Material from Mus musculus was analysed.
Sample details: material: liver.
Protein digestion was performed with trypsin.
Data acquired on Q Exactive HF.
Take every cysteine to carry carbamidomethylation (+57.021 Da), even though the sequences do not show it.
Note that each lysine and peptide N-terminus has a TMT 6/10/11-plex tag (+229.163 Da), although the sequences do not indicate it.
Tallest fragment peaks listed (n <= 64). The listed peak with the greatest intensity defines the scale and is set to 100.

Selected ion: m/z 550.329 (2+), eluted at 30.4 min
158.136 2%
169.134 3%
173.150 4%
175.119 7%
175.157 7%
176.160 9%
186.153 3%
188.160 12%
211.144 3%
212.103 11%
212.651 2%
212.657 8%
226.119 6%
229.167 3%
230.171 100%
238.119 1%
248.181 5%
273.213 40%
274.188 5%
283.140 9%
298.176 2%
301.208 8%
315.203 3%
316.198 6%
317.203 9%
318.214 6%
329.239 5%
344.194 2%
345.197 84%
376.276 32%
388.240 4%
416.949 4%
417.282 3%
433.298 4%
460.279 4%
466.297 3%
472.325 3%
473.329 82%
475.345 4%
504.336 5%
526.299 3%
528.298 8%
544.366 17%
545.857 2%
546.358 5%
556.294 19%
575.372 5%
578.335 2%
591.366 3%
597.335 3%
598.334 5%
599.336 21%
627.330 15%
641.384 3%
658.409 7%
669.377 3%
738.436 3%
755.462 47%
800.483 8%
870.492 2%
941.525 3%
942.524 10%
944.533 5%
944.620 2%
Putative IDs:
1) DGPGAPK 35%
2) DGPAGPK 20%
The order of two neighbouring residues is in doubt.
Neutral mass: 1098.643 Da
Matched peaks, taking the likeliest candidate:
| m/z | ion |
|---|---|
| 376.276 | y1 |
| 473.329 | y2 |
| 544.366 | y3 |
| 755.462 | y6 |
| 345.197 | b1 |
| 556.294 | b4 |
| 627.330 | b5 |
| 738.436 | y6-17 |
| 317.203 | a1 |
| 528.298 | a4 |
| 599.336 | a5 |
| 212.103 | int GPG |
| 226.119 | int PGA |
| 283.140 | int GPGA |
| 230.171 | cleaved tag |